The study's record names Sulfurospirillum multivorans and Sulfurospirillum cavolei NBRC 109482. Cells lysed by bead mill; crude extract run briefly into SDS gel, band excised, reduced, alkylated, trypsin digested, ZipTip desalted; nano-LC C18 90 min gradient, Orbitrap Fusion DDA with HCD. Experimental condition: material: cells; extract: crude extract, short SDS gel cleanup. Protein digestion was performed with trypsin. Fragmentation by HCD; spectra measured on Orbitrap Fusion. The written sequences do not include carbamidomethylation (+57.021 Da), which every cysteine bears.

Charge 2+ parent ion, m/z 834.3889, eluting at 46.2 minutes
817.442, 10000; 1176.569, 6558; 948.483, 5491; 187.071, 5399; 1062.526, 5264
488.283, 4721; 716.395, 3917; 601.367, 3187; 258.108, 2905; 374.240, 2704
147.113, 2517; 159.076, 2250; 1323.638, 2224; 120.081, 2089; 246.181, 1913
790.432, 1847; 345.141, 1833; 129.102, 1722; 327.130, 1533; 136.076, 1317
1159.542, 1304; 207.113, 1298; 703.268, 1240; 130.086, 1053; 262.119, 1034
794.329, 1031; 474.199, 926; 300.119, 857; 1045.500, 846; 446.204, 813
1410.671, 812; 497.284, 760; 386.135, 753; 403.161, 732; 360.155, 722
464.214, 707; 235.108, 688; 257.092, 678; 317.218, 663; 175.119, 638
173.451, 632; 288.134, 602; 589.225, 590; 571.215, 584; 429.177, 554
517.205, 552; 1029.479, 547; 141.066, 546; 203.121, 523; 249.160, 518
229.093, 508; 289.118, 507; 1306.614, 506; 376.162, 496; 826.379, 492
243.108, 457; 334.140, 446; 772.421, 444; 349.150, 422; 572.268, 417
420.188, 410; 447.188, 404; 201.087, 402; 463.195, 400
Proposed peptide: GEASFNNMTDINGAVK (99%)
Modified residues: none; Molecular formula: C69H110N20O26S; Mass error: +0.7 ppm; Bonds covered: 14 of 15; Observed mass: 1666.763 Da
Matched peaks: immonium F at 120.081 | y1-H2O at 129.102 | y1-NH3 at 130.086 | y1 at 147.113 | a2 at 159.076 | b2 at 187.071 | int(EA) at 201.087 | int(SF-CO) at 207.113 | int(NN) at 229.093 | int(SF) at 235.108 | int(NGA) at 243.108 | y2 at 246.181 | b3 at 258.108 | int(FN) at 262.119 | y3 at 317.218 | b4-H2O at 327.130 | b4 at 345.141 | int(SFN) at 349.150 | y4 at 374.240 | int(FNN) at 376.162 | int(ASFN) at 420.188 | int(SFNN) at 463.195 | b5-H2O at 474.199 | y5 at 488.283 | b6-NH3 at 589.225 | y6 at 601.367 | b7-NH3 at 703.268 | y7 at 716.395 | y8 at 817.442 | y9 at 948.483 | y10-NH3 at 1045.500 | y10 at 1062.526 | y11-NH3 at 1159.542 | y11 at 1176.569 | y12-NH3 at 1306.614 | y12 at 1323.638 | y13 at 1410.671